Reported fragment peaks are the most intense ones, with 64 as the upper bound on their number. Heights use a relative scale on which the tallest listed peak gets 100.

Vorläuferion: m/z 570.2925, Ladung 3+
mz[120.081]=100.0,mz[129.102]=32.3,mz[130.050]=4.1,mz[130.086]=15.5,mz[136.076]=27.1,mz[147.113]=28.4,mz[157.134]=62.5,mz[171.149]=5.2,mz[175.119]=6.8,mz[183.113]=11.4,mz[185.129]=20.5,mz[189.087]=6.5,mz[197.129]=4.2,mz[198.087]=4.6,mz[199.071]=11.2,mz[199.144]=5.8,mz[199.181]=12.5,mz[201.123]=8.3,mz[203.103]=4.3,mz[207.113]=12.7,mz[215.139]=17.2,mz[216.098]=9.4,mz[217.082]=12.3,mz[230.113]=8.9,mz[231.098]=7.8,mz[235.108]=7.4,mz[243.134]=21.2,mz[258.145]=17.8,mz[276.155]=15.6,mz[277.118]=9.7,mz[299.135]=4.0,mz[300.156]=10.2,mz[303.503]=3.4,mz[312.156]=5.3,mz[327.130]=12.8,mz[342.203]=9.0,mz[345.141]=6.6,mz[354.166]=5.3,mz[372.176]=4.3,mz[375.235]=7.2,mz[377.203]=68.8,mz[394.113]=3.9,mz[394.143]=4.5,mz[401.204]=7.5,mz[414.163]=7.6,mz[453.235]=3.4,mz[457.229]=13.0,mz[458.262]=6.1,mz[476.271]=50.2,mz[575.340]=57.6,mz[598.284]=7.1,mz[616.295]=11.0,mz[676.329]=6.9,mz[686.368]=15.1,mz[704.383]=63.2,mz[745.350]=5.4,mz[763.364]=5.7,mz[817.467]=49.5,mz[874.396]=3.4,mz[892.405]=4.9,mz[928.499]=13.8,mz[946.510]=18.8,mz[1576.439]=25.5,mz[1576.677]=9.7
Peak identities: y1+ +K (147.11); y2+ +E (276.16); y3+ +T (377.20); y4+ +V (476.27); y5+ +V (575.34); y6+ +E (704.38); y7+ +L (817.47); y8+ +E (946.51); b2+ +AL (185.13); b3+ +D (300.16); b4+ +T (401.20); b6+ +QS (616.30); b7+ +F (763.36); b8+ +E (892.41); y1-H2O+ (129.10); y1-NH3+ (130.09); y2-H2O+ (258.15); y4-H2O+ (458.26); y6-H2O+ (686.37); y8-H2O+ (928.50); b6-H2O+ (598.28); b7-H2O+ (745.35); b8-H2O+ (874.40); a2+ (157.13); internal-VV-CO (171.15); internal-VT-H2O (183.11); internal-DT-CO (189.09); internal-QS-H2O (198.09); internal-DT-H2O (199.07); internal-VV (199.14); internal-VT (201.12); internal-TE-CO (203.10); internal-SF-CO (207.11); internal-EL-CO (215.14); internal-QS (216.10); internal-DT (217.08); internal-TQ (230.11); internal-TE (231.10); internal-SF (235.11); internal-EL (243.13); internal-FE (277.12); internal-DTQ-H2O (327.13); internal-LEV (342.20); internal-DTQ (345.14); internal-ELE-H2O (354.17); internal-ELE (372.18); Imm-F (120.08)
Suggested sequence: ALDTQSFELEVVTEK
ID confidence: almost certain
Could also be: -
Mods: none; Molecular formula: C75H121N17O28; Share of listed intensity explained: 86%; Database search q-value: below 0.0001; Stretches of unproven order: A1-L2, Q5-S6

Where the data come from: The sample was sourced from Schistosoma mansoni. Recorded for this sample: material: esophageal fragment; time: adult, 45 days after mouse infection. The proteins had been digested by trypsin.